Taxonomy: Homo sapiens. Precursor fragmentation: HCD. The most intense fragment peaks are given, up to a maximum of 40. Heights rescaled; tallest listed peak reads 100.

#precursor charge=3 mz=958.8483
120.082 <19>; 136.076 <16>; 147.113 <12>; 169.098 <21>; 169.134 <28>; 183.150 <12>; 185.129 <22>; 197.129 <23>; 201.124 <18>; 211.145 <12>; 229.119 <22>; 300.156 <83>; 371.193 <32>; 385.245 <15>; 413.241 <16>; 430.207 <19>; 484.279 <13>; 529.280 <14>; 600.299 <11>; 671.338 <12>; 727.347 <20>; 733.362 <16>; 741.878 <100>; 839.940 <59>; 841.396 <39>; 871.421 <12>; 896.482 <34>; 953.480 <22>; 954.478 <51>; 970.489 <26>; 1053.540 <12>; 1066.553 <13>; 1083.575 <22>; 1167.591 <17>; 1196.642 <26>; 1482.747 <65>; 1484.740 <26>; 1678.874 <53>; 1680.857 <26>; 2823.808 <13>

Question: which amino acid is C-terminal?
Lysine, symbol K.

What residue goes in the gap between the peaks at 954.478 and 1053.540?
Observed 99.062, residue mass 99.068, matched to valine (V).

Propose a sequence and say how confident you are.
IADLAGNSEVILPVPAFNVINGGSHAGNK, probability 0.99

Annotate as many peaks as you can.
147.11 -> y1; 727.35 -> y8; 841.40 -> y9; 954.48 -> y10; 1053.54 -> y11; 1167.59 -> y12; 1482.75 -> y15; 741.88 -> y15(2+); 1678.87 -> y17; 839.94 -> y17(2+); 896.48 -> y18(2+); 185.13 -> b2; 300.16 -> b3; 413.24 -> b4; 484.28 -> b5; 871.42 -> b9; 970.49 -> b10; 1083.58 -> b11; 733.36 -> y15-17(2+); 1066.55 -> b11-17; 385.25 -> a4; 169.10 -> int PA; 169.13 -> int PV-28; 183.15 -> int LP-28; 197.13 -> int PV; 201.12 -> int DL-28; 211.15 -> int LP; 229.12 -> int DL; 371.19 -> int ADLA; 430.21 -> int PAFN; 529.28 -> int PAFNV; 120.08 -> Imm-F

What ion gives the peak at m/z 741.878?
m/z 741.878 is due to y15(2+), that is, the last 15 residues (PAFNVINGGSHAGNK), charge 2+.